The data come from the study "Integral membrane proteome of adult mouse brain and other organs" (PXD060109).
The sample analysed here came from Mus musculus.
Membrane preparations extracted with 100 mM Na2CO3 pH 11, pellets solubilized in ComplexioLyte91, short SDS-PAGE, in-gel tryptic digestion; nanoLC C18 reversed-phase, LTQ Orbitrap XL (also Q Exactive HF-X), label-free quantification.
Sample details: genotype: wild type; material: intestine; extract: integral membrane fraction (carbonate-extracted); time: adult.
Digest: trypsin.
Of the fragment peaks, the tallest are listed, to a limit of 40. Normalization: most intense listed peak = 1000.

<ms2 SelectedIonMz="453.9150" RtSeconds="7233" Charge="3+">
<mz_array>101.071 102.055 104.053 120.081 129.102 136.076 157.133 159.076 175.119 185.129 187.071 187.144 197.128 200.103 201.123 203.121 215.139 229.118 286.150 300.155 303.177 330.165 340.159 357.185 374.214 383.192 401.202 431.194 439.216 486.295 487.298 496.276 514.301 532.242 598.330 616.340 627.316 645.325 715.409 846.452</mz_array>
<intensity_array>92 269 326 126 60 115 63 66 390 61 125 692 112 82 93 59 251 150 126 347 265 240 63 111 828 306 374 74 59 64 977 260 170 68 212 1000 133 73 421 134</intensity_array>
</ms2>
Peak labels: 175.119 is y_1 +R, 303.177 is y_2 +Q, 374.214 is y_3 +A, 487.298 is y_4 +L, 616.340 is y_5 +E, 715.409 is y_6 +V, 846.452 is y_7 +M, 215.139 is b_2 +TI, 330.165 is b_3 +D, 401.202 is b_4 +A, 645.325 is b_6 +LM, 286.150 is y_2-NH3, 357.185 is y_3-NH3, 598.330 is y_5-H2O, 197.128 is b_2-H2O, 383.192 is b_4-H2O, 496.276 is b_5-H2O, 627.316 is b_6-H2O, 187.144 is a_2, 157.133 is int. AL-CO, 159.076 is int. DA-CO, 185.129 is int. AL, 187.071 is int. DA, 200.103 is int. AQ, 201.123 is int. ID-CO, 229.118 is int. ID, 300.155 is int. IDA, 431.194 is int. DALM, 101.071 is Q immonium, 102.055 is E immonium, 104.053 is M immonium
Putative peptide: TIDALMVELAQR - 99%
PTMs: none; Error: +0.3 ppm; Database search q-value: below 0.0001; Taxon: Mus musculus; Neutral mass: 1358.723 Da; Residues the ladder does not order: T1-I2